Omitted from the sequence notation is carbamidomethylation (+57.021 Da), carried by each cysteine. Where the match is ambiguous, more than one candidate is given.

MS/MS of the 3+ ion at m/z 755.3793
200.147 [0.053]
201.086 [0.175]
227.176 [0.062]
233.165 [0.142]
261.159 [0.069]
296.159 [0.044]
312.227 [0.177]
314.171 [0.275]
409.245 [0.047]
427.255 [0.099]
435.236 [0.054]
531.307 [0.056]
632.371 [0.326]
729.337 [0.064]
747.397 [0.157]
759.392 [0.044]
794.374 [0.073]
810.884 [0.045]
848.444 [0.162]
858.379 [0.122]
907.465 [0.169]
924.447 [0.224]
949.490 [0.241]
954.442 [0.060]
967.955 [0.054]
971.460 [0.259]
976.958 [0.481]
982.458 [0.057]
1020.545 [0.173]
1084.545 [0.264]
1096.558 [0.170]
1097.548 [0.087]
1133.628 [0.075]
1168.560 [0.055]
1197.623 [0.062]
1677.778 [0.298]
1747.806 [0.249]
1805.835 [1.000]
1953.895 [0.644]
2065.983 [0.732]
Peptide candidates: not identified
Observed mass: 2263.116 Da

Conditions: Organisms in this study: Synechococcus sp. and Picosynechococcus sp. PCC 7002. Conditions of this sample: strain: PCC 7002; material: cells; medium: A+ medium, 37 °C, continuous light; treatment: biotin-phenol 2.5 mM 30 min then H2O2 10 mM 1 min (APEX2 labelling); extract: streptavidin enrichment of biotinylated proteins, on-bead trypsin digest. Digest: trypsin. Acquisition was done on Q Exactive HF-X. Peaks come from MaxQuant's processed lists, in which most multiply charged fragments are given as 1+.